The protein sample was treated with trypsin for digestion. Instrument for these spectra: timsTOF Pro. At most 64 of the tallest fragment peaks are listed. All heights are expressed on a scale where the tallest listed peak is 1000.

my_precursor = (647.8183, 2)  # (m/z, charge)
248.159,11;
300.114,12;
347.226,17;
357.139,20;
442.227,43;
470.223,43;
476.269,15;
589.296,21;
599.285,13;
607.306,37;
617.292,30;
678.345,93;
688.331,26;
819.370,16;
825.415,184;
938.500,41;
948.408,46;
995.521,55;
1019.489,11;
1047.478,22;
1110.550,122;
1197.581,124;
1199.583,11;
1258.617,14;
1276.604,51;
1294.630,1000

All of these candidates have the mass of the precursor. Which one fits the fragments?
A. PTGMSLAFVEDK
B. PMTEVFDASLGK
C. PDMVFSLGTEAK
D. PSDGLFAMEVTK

Option: D; peptide: PSDGLFAMEVTK. b and y ions matched to peaks: 2 for A, 2 for B, 3 for C and 19 for D.

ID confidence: almost certain, 99%
Fragment annotation: y2 (248.159) | b3 (300.114) | y3 (347.226) | b4 (357.139) | a5 (442.227) | b5 (470.223) | y4 (476.269) | y5-H2O (589.296) | y11^2 (599.285) | y5 (607.306) | b6 (617.292) | y6 (678.345) | b7 (688.331) | b8 (819.370) | y7 (825.415) | y8 (938.500) | b9 (948.408) | y9 (995.521) | a10 (1019.489) | b10 (1047.478) | y10 (1110.550) | y11 (1197.581) | precursor (1294.630)